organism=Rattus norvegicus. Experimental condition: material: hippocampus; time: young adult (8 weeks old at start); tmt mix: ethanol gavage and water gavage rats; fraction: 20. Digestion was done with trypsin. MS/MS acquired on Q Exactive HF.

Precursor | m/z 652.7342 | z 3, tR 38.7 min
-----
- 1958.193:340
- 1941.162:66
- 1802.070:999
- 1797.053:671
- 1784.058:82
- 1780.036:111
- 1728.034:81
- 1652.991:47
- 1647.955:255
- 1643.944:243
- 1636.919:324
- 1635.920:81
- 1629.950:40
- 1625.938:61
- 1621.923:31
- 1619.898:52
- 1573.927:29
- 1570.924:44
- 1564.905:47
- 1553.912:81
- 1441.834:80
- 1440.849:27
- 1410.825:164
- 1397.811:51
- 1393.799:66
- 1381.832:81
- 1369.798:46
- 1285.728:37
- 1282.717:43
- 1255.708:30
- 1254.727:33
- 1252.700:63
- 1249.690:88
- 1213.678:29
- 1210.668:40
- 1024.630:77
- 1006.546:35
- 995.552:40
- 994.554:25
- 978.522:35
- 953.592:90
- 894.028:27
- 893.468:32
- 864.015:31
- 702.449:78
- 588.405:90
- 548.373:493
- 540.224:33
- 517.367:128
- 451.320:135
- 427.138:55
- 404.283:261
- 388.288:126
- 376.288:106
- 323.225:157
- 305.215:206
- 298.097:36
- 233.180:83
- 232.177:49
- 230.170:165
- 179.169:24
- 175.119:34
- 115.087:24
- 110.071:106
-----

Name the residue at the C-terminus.
K = lysine.

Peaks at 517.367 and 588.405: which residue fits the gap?
Delta = 71.038; match: alanine (A) (residue mass 71.037).

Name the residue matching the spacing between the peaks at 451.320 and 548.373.
Gap: 97.053 | Match: proline (P) | Residue mass: 97.053

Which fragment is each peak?
m/z 451.320: y1 +K(+304.21)
m/z 548.373: y2 +P
m/z 404.283: b1 +(+304.21)-V
m/z 517.367: b2 +I
m/z 588.405: b3 +A
m/z 702.449: b4 +N
m/z 376.288: a1
m/z 305.215: whole tag

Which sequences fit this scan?
1) (+304.21)-VIANC(+57.02)NK(+304.21)PK(+304.21) [almost certain]